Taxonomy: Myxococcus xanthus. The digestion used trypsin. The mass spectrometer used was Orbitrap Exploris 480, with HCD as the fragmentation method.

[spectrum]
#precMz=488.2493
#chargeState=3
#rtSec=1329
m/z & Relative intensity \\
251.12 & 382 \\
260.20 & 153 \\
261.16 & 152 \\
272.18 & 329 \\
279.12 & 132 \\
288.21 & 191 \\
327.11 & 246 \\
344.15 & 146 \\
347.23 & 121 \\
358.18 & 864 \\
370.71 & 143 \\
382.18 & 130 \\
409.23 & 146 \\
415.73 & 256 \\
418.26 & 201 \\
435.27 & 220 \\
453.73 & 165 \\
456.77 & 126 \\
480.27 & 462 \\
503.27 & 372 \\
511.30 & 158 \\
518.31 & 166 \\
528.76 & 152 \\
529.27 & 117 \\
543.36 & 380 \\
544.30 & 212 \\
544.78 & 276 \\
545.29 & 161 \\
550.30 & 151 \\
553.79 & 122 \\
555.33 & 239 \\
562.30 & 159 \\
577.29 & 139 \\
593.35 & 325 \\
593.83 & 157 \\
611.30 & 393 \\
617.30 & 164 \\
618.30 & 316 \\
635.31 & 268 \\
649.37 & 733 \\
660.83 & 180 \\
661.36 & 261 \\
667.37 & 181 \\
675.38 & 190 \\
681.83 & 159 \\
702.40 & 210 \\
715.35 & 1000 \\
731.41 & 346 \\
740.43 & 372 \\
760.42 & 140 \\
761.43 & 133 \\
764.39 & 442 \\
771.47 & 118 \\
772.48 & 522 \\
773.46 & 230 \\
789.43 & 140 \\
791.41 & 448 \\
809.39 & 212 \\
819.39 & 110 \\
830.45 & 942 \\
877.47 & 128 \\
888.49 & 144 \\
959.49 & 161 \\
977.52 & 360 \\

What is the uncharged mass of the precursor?
1461.726 Da; that is (m/z − 1.00728) times 3.

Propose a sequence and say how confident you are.
AAVDEFGAFHGTLK
How sure: 0.99
Next best: none close

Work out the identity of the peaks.
- 260.20: y(2)
- 415.73: y(8)²⁺
- 418.26: y(4)
- 544.78: y(10)-H2O²⁺
- 553.79: y(10)²⁺
- 555.33: y(5)
- 611.30: y(11)²⁺
- 660.83: y(12)²⁺
- 702.40: y(6)
- 830.45: y(8)
- 977.52: y(9)

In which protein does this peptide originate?
Alpha-2-macroglobulin (MXAN_0585, Q1DES0), residues 353 to 366.

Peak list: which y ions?
y2, y4, y5, y6, y8, y9, y10, y11 and y12.

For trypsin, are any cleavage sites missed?
None were missed.

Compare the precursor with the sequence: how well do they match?
From the calculated m/z, 488.2490, an error of +0.6 ppm follows.